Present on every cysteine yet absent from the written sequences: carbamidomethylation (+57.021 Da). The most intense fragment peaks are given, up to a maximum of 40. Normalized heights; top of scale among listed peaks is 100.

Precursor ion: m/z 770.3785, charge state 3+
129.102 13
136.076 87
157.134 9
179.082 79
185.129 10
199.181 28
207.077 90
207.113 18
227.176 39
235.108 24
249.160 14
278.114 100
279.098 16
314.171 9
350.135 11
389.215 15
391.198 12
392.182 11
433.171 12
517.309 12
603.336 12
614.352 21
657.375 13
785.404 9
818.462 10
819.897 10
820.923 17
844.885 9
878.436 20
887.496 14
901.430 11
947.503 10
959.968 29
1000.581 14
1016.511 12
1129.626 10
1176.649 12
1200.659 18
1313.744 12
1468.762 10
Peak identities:
* 603.336 = y5
* 818.462 = y7
* 947.503 = y8
* 1176.649 = y10
* 1468.762 = y12
* 785.404 = y13++
* 820.923 = y14++
* 878.436 = y15++
* 959.968 = y16++
* 1016.511 = y17++
* 207.077 = b1
* 278.114 = b2
* 391.198 = b3
* 179.082 = a1
* 157.134 = int AL-CO
* 185.129 = int AL
* 279.098 = int YD
* 350.135 = int YDA
* 392.182 = int LYD
* 136.076 = immonium Y
Best candidate: (carb)-YALYDATYETKESKKEDLV (99%)
Formula: C103H157N23O37
Monoisotopic mass: 2308.1111 Da
Mass error: +1.1 ppm
Intensity explained: 64%
Neutral mass: 2308.114 Da

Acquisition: The sample was obtained from Homo sapiens. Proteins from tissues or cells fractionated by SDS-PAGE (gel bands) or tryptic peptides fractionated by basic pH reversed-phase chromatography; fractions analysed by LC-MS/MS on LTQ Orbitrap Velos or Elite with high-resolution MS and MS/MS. The sample: clinical group: histologically normal; time: adult; material: natural killer cells; extract: basic reversed-phase peptide fractionation; method: basic reversed-phase fractionation, LTQ Orbitrap Elite; fraction: 23. Which fragmentation method? HCD.